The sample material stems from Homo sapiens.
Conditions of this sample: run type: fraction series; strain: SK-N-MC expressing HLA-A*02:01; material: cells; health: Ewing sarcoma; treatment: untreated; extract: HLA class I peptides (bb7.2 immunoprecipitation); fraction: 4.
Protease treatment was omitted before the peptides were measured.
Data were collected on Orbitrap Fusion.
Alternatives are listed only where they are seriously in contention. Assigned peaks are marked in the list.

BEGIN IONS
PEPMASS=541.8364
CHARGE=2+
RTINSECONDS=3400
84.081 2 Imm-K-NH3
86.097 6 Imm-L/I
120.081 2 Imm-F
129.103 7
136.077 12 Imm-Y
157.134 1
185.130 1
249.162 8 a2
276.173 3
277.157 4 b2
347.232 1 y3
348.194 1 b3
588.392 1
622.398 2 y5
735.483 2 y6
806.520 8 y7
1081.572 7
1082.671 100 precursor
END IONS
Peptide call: YLAIFKKTV
Posterior probability: 99%
Close rivals: none
Formula: C54H87N11O12 | Calculated mass: 1081.6536 Da | Precursor error: +4.3 ppm | Bonds covered: 4 of 8 | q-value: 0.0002